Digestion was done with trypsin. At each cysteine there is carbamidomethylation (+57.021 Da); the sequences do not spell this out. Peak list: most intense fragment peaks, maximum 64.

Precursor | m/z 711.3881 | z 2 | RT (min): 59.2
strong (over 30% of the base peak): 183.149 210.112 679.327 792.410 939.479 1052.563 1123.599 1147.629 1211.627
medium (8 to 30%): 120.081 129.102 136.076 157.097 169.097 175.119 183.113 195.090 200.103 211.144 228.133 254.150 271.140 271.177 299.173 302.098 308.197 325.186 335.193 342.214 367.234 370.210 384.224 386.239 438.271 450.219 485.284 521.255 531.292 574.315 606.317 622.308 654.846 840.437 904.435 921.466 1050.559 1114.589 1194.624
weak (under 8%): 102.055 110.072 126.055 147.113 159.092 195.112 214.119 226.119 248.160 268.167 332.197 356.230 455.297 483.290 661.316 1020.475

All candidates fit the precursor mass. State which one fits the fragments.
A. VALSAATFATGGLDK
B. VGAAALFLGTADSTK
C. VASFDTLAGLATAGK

VGAAALFLGTADSTK, option B. The b and y ions that match come to 1 for A, 17 for B and 1 for C.

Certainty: 0.99
Ion assignments: 939.48 (y9), 679.33 (y7), 792.41 (y8), 1052.56 (y10), 1123.60 (y11), 228.13 (b3), 271.14 (int(GAAA)), 157.10 (b2), 120.08 (immonium F), 370.21 (b5), 342.21 (a5), 299.17 (b4), 129.10 (a2), 200.10 (int(GAA)), 271.18 (a4), 335.19 (y3), 622.31 (y6), 521.26 (y5), 450.22 (y4), 1194.62 (y12), 921.47 (y9-H2O), 455.30 (a6), 214.12 (int(AAA)), 661.32 (y7-H2O), 483.29 (b6), 332.20 (int(ALF)), 248.16 (y2), 147.11 (y1)